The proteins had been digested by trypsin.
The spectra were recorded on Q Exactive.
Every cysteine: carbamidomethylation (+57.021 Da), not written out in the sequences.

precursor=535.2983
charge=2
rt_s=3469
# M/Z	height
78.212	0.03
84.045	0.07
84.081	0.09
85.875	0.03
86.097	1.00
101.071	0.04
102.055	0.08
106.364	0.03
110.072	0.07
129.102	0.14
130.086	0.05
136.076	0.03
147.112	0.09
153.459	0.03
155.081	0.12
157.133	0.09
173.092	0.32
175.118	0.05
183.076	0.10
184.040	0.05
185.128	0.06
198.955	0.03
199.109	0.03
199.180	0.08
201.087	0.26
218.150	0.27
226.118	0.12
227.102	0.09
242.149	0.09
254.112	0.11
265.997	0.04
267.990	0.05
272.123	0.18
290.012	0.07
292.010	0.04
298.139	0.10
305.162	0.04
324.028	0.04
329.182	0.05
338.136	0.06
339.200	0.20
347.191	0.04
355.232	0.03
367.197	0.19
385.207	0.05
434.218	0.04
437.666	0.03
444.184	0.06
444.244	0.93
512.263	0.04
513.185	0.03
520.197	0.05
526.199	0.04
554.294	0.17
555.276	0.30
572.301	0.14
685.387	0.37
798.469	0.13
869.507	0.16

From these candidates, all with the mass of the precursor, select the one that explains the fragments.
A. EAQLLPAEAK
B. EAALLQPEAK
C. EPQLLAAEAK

Final answer: B, EAALLQPEAK.

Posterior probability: 0.99
Labelled peaks: 84.05 -> Imm-E-H2O, 84.08 -> Imm-K-NH3, 86.10 -> Imm-L/I, 101.07 -> Imm-Q, 102.06 -> a1, 129.10 -> y1-H2O, 130.09 -> y1-NH3, 147.11 -> y1, 157.13 -> int. AL-CO, 173.09 -> a2, 183.08 -> b2-H2O, 185.13 -> int. AL, 199.11 -> int. PE-CO, 201.09 -> b2, 218.15 -> y2, 226.12 -> int. QP, 227.10 -> int. PE, 242.15 -> int. LQ, 254.11 -> b3-H2O, 272.12 -> b3, 298.14 -> int. PEA, 329.18 -> y3-H2O, 339.20 -> int. LQP, 347.19 -> y3, 355.23 -> int. LLQ, 367.20 -> b4-H2O, 385.21 -> b4, 444.24 -> y4, 554.29 -> y5-H2O, 555.28 -> y5-NH3, 572.30 -> y5, 685.39 -> y6, 798.47 -> y7, 869.51 -> y8